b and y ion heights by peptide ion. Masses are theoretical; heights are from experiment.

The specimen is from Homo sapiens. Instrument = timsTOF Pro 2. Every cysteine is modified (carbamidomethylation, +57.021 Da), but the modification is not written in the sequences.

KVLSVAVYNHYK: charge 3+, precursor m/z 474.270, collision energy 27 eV
mz=362.67, intensity=722, ann=y5++;
mz=428.29, intensity=611, ann=b4;
mz=447.24, intensity=951, ann=y3;
mz=527.36, intensity=674, ann=b5;
mz=540.78, intensity=833, ann=y9++;
mz=561.28, intensity=639, ann=y4;
mz=597.32, intensity=736, ann=y10++;
mz=598.39, intensity=819, ann=b6;
mz=697.46, intensity=458, ann=b7;
mz=724.34, intensity=986, ann=y5;
mz=823.41, intensity=389, ann=y6;
mz=894.45, intensity=542, ann=y7;
mz=993.52, intensity=1000, ann=y8;
mz=1080.55, intensity=514, ann=y9

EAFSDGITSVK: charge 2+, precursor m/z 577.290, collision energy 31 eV
mz=333.21, intensity=535, ann=y3;
mz=348.16, intensity=326, ann=b3;
mz=434.26, intensity=413, ann=y4;
mz=547.34, intensity=291, ann=y5;
mz=550.21, intensity=296, ann=b5;
mz=604.37, intensity=1000, ann=y6;
mz=719.39, intensity=530, ann=y7;
mz=720.32, intensity=283, ann=b7;
mz=806.43, intensity=831, ann=y8;
mz=953.49, intensity=222, ann=y9;
mz=1024.53, intensity=278, ann=y10

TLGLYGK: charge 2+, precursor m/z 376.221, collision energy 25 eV
mz=367.20, intensity=367, ann=y3;
mz=480.28, intensity=273, ann=y4;
mz=537.30, intensity=1000, ann=y5;
mz=605.33, intensity=486, ann=b6;
mz=650.39, intensity=302, ann=y6